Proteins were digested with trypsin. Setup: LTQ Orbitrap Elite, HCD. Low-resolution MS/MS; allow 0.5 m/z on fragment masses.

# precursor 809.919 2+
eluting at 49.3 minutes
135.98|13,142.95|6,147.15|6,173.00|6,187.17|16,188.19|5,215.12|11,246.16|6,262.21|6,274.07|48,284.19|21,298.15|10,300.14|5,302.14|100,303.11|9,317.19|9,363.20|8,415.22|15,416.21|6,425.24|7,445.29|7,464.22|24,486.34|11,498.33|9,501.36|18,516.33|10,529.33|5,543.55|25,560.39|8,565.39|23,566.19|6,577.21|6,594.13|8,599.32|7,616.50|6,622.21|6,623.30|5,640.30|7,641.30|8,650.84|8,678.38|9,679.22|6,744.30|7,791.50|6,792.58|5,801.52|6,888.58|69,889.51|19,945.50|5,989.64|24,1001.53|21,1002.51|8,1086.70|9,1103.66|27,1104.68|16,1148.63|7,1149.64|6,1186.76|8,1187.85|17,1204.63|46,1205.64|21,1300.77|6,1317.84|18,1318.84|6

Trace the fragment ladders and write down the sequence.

The precursor appears at m/z 809.919 with charge 2+; its neutral mass is 1617.823 Da.

The y-ion series, read from the C-terminus, with a start of 19.018 (water plus a proton):
y1 147.15: +128.13 = K/Q
y2 262.21: +115.06 = D
y3 363.20: +100.99 = T
y4 464.22: +101.02 = T
y5 565.39: +101.17 = T
y6 678.38: +112.99 = L/I
y7 791.50: +113.12 = L/I
y8 888.58: +97.08 = P
y9 989.64: +101.06 = T
y10 1103.66: +114.02 = N
y11 1204.63: +100.97 = T
y12 1317.84: +113.21 = L/I
MH+ - last y ion: 300.99 = maybe D + W; order not shown

b series (read from the N-terminus; start 1.007, a proton):
b2 302.14: +301.13 = maybe D + W; order not shown
b3 415.22: +113.08 = L/I
b4 516.33: +101.11 = T

Reading, N- to C-terminus: [301.13 Da]LTNTPLLTTTD(K/Q) (unresolved stretches are given as masses). L = Leu or Ile.

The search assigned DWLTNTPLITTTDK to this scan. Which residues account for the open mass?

DW accounts for the 301.13 gap (calc. 301.106).
The peptide's calculated mass is 1617.825 Da.

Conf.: almost certain, 99%
Ions assigned:
- 147.15: y1
- 262.21: y2
- 274.07: a2
- 284.19: b2-18
- 302.14: b2
- 363.20: y3
- 415.22: b3
- 464.22: y4
- 486.34: y9-18^2
- 498.33: b4-18
- 516.33: b4
- 543.55: y10-18^2
- 565.39: y5
- 678.38: y6
- 791.50: y7
- 888.58: y8
- 889.51: y8 iso1
- 989.64: y9
- 1086.70: y10-17
- 1103.66: y10
- 1104.68: y10 iso1
- 1186.76: y11-18
- 1204.63: y11
- 1205.64: y11 iso1
- 1300.77: y12-17
- 1317.84: y12
- 1318.84: y12 iso1